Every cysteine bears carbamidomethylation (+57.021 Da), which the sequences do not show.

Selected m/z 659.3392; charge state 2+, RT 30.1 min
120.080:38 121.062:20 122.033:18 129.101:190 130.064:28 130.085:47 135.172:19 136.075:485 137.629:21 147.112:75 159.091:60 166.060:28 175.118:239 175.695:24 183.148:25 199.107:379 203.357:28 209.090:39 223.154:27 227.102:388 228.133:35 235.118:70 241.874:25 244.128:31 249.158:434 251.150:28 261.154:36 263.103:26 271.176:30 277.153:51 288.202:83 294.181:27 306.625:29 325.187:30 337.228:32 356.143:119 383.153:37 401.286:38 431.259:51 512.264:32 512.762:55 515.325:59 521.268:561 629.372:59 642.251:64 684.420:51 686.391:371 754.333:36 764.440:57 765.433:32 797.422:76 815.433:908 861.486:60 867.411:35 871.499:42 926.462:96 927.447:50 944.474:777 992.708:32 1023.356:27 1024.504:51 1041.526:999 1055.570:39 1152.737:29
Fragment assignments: [(175.118, "y1 +R"), (288.202, "y2 +I"), (401.286, "y3 +L"), (515.325, "y4 +N"), (629.372, "y5 +N"), (686.391, "y6 +G"), (815.433, "y7 +E"), (944.474, "y8 +E"), (1041.526, "y9 +P"), (521.268, "y9^2"), (277.153, "b2 +LY"), (271.176, "y2-NH3"), (797.422, "y7-H2O"), (926.462, "y8-H2O"), (927.447, "y8-NH3"), (1024.504, "y9-NH3"), (512.264, "y9-H2O^2"), (249.158, "a2"), (199.107, "internal-PE-CO"), (209.090, "internal-PE-H2O"), (227.102, "internal-PE"), (228.133, "internal-NL"), (356.143, "internal-PEE"), (136.075, "imm(Y)")]
Plausible peptides:
#1 LYPEEGNNLIR [very strong]
Chemical formula: C58H92N16O19
Theoretical neutral mass: 1316.6725 Da
Matched intensity: 80%
Bonds covered: 9 of 10
Source protein: Peptidase subfamily S8A (Fjoh_2639, A5FGK5)
Measured neutral mass: 1316.664 Da
Stretches of unproven order: L1-Y2

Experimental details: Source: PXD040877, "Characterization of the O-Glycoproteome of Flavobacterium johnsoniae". Derived from Flavobacterium johnsoniae UW101. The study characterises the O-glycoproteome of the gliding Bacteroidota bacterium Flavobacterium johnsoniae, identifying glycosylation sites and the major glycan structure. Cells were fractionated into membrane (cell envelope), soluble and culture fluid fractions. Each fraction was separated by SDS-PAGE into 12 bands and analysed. Experimental condition: strain: UW101; material: soluble fraction; extract: SDS-PAGE gel bands, trypsin digest. Peptides were produced with trypsin as the protease. Data acquired on Orbitrap Fusion Lumos.